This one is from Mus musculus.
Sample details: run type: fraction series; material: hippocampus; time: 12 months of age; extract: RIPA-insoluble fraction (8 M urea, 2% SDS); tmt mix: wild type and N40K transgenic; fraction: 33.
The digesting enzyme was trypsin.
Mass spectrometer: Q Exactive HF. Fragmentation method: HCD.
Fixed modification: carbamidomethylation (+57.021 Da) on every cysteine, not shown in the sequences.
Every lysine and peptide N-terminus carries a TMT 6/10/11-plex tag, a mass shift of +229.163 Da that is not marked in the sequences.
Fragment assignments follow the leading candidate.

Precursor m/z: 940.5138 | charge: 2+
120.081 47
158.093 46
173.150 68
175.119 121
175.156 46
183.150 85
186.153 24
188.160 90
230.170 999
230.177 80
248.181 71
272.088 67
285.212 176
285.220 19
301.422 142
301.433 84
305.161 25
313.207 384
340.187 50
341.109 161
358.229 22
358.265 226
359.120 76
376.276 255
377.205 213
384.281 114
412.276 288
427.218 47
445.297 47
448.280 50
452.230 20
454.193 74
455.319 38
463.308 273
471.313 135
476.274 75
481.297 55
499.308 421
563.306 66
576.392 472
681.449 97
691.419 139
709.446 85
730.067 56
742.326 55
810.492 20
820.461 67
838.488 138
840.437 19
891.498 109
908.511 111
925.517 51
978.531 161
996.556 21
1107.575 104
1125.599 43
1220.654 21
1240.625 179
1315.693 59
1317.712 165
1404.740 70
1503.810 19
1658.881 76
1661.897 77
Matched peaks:
cleaved tag	230.170
int(PIE)	340.187
y1-18	358.265
y1	376.276
b1	377.205
b2-64	412.276
int(SPIE)	427.218
y2-18	445.297
a2	448.280
y2	463.308
b2	476.274
b3-64	499.308
b3	563.306
y3	576.392
y4	691.419
b5-64	709.446
y5	820.461
b6-64	838.488
y6	891.498
prec-64^2	908.511
b7-64	925.517
y7	978.531
b8-64	996.556
y8	1107.575
b9-64	1125.599
y9	1220.654
b10-64	1240.625
y10	1317.712
y11	1404.740
y12	1503.810
Plausible peptides: {"M(+15.99)VSPIESAEDLSK": "high"}
Modifications: oxidation on M1 | Elemental formula: C75[13C]8H140N16[15N]2O28S | Backbone bonds with an ion: 12 of 12 | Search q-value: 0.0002 | Source protein: Glutamate receptor 2 (Gria2, P23819) | Location: 650-662 | Residues whose order the peaks leave open: none